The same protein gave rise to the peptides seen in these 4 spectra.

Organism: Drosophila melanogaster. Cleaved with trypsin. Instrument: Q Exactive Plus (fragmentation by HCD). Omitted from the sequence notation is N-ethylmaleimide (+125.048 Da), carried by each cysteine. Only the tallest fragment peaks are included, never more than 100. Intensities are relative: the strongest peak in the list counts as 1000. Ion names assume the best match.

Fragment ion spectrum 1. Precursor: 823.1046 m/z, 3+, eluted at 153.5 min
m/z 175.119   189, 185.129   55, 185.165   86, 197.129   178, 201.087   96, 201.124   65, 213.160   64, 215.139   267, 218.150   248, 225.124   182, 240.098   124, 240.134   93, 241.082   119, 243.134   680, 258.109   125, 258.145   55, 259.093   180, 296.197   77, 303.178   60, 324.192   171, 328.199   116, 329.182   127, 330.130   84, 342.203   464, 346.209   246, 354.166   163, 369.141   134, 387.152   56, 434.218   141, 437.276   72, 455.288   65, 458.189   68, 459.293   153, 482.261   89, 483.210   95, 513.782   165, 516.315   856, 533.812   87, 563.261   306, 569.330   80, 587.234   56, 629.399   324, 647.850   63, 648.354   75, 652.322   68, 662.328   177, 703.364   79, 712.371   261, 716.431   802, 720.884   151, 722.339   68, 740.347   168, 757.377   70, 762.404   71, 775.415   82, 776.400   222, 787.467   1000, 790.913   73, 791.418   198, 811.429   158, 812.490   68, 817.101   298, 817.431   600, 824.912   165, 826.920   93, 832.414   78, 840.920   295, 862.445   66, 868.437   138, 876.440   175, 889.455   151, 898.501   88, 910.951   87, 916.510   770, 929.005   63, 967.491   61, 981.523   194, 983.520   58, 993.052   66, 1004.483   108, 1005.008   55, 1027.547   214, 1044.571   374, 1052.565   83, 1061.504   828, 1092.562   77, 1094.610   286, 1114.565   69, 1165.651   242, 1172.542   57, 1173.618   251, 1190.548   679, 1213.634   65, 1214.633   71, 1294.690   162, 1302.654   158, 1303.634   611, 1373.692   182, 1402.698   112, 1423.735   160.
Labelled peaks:
m/z 218.15: y2 +AK
m/z 346.21: y3 +Q
m/z 459.29: y4 +I
m/z 516.32: y5 +G
m/z 629.40: y6 +I
m/z 716.43: y7 +S
m/z 787.47: y8 +A
m/z 916.51: y9 +E
m/z 1044.57: y10 +Q
m/z 1173.62: y11 +E
m/z 1302.65: y12 +E
m/z 1373.69: y13 +A
m/z 929.01: y17²⁺
m/z 993.05: y18²⁺ +K
m/z 225.12: b2 +[Gln->pyro-Glu]-QL
m/z 354.17: b3 +E
m/z 483.21: b4 +E
m/z 740.35: b6 +KE
m/z 868.44: b7 +K
m/z 981.52: b8 +L
m/z 1094.61: b9 +L
m/z 1165.65: b10 +A
m/z 1294.69: b11 +E
m/z 647.85: b11²⁺
m/z 1423.74: b12 +E
m/z 712.37: b12²⁺
m/z 776.40: b13²⁺ +Q
m/z 840.92: b14²⁺ +E
m/z 876.44: b15²⁺ +A
m/z 1005.01: b18²⁺ +SIG
m/z 201.12: y2-NH3
m/z 328.20: y3-H2O
m/z 329.18: y3-NH3
m/z 898.50: y9-H2O
m/z 1027.55: y10-NH3
m/z 513.78: y10-H2O²⁺
m/z 722.34: b6-H2O
m/z 482.26: b8-H2O²⁺
m/z 703.36: b12-H2O²⁺
m/z 832.41: b14-NH3²⁺
m/z 910.95: b16-H2O²⁺
m/z 967.49: b17-H2O²⁺
m/z 197.13: a2
m/z 817.10: precursor-H2O³⁺
m/z 817.43: precursor-NH3³⁺
m/z 185.13: int. LA
m/z 201.09: int. AE
m/z 215.14: int. LE-CO
m/z 240.10: int. EQ-H2O
m/z 240.13: int. EK-H2O
m/z 241.08: int. EE-H2O
m/z 243.13: int. LE
m/z 258.11: int. EQ
m/z 258.15: int. EK
m/z 259.09: int. EE
m/z 330.13: int. AEE
m/z 369.14: int. EEQ-H2O
m/z 387.15: int. EEQ
m/z 458.19: int. AEEQ
m/z 648.35: b11²⁺+i
Interpretation: [Gln->pyro-Glu]-QLEEKEKLLAEEQEASIGIQAK 99%

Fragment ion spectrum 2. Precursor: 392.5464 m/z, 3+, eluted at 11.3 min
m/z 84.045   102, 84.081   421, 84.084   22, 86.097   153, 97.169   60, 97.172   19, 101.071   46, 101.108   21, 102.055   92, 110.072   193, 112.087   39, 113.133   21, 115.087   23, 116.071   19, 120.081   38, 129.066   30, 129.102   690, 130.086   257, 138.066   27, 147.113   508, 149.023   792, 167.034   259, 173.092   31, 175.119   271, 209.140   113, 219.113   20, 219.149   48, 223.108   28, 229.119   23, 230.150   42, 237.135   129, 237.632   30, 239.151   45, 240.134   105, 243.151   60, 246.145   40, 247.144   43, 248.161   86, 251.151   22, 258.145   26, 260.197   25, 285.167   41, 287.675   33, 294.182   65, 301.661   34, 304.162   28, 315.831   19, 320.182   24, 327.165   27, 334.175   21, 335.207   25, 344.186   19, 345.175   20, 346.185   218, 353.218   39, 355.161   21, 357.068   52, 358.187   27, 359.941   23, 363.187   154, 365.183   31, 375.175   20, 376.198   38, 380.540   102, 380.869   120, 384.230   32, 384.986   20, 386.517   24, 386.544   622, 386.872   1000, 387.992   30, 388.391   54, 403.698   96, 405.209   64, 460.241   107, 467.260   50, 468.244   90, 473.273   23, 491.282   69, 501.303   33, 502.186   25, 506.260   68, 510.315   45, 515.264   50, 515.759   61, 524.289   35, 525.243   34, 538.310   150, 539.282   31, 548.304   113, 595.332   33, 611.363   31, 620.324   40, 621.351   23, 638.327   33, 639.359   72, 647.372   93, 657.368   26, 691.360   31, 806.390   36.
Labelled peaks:
m/z 147.11: y1 +K
m/z 363.19: y3 +SE
m/z 491.28: y4 +K
m/z 246.15: y4²⁺
m/z 620.32: y5 +E
m/z 691.36: y6 +A
m/z 346.19: y6²⁺
m/z 806.39: y7 +D
m/z 403.70: y7²⁺
m/z 460.24: y8²⁺ +L
m/z 524.29: y9²⁺ +K
m/z 515.26: b9²⁺
m/z 129.10: y1-H2O
m/z 130.09: y1-NH3
m/z 258.15: y2-H2O
m/z 345.18: y3-H2O
m/z 173.09: y3-H2O²⁺
m/z 473.27: y4-H2O
m/z 237.63: y4-NH3²⁺
m/z 301.66: y5-H2O²⁺
m/z 239.15: b2-H2O
m/z 240.13: b2-NH3
m/z 353.22: b3-NH3
m/z 467.26: b4-H2O
m/z 468.24: b4-NH3
m/z 539.28: b5-NH3
m/z 334.18: b6-H2O²⁺
m/z 506.26: b9-H2O²⁺
m/z 101.07: a1
m/z 386.54: precursor-H2O³⁺
m/z 386.87: precursor-NH3³⁺
m/z 229.12: int. LD
m/z 84.05: imm E-H2O
m/z 84.08: imm K-NH3
m/z 86.10: imm L/I
m/z 101.11: imm K
m/z 102.06: imm E
Interpretation: QKLDAEKSEK 99%

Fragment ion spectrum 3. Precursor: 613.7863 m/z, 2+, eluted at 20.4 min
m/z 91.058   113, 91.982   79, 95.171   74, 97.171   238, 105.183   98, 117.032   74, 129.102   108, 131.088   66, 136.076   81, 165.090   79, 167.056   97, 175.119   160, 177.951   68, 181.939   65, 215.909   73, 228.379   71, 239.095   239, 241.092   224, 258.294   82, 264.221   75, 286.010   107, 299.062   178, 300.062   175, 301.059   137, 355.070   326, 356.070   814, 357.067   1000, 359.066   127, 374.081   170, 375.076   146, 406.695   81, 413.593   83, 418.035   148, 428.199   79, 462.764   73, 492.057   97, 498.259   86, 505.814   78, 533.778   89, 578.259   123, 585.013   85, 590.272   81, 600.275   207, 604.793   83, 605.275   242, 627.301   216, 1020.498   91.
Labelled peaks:
m/z 175.12: y1 +R
m/z 498.26: y3 +HW
m/z 627.30: y4 +E
m/z 600.28: b5
m/z 605.28: precursor-NH3²⁺
Interpretation: AREQDEHWR 95%

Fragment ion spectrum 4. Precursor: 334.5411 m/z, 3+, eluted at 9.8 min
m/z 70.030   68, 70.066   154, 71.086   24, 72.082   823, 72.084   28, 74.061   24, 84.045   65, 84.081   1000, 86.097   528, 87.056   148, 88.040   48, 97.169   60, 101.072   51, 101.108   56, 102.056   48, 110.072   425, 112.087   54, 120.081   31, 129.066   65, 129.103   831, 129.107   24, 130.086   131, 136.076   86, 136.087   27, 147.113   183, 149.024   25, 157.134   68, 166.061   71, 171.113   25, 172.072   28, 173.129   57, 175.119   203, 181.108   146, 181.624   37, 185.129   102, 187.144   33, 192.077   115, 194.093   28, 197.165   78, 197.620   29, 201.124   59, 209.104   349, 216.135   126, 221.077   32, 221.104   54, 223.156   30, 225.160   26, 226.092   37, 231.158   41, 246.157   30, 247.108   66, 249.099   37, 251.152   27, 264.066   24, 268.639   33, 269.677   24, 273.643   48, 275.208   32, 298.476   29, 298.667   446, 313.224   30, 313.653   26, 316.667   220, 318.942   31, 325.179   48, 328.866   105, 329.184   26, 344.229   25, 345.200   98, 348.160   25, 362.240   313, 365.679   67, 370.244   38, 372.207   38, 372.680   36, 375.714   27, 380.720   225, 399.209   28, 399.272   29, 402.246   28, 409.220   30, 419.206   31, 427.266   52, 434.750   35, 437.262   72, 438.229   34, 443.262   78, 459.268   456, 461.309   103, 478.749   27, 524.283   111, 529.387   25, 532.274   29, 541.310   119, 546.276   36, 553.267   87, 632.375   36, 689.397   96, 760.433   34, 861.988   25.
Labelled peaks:
m/z 147.11: y1 +K
m/z 74.06: y1²⁺
m/z 275.21: y2 +K
m/z 362.24: y3 +S
m/z 181.62: y3²⁺
m/z 461.31: y4 +V
m/z 231.16: y4²⁺
m/z 632.38: y6 +GN
m/z 689.40: y7 +G
m/z 345.20: y7²⁺
m/z 760.43: y8 +A
m/z 380.72: y8²⁺
m/z 437.26: y9²⁺ +I
m/z 313.22: b3 +KIA
m/z 370.24: b4 +G
m/z 427.27: b5 +G
m/z 541.31: b6 +N
m/z 129.10: y1-H2O
m/z 130.09: y1-NH3
m/z 344.23: y3-H2O
m/z 372.21: y8-NH3²⁺
m/z 225.16: b2-NH3
m/z 524.28: b6-NH3
m/z 101.11: a1
m/z 399.27: a5
m/z 328.87: precursor-NH3³⁺
m/z 72.08: imm V
m/z 84.08: imm K-NH3
m/z 86.10: imm L/I
m/z 87.06: imm N
Interpretation: KIAGGNVSKK 99%

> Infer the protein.
Aluminum tubes, isoform G (alt, Q960Y8).

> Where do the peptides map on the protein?
KIAGGNVSKK (217-226), QLEEKEKLLAEEQEASIGIQAK (352-373), QKLDAEKSEK (758-767), AREQDEHWR (845-853).

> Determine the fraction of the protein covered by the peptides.
Coverage by residue: 51 of 874 (6%).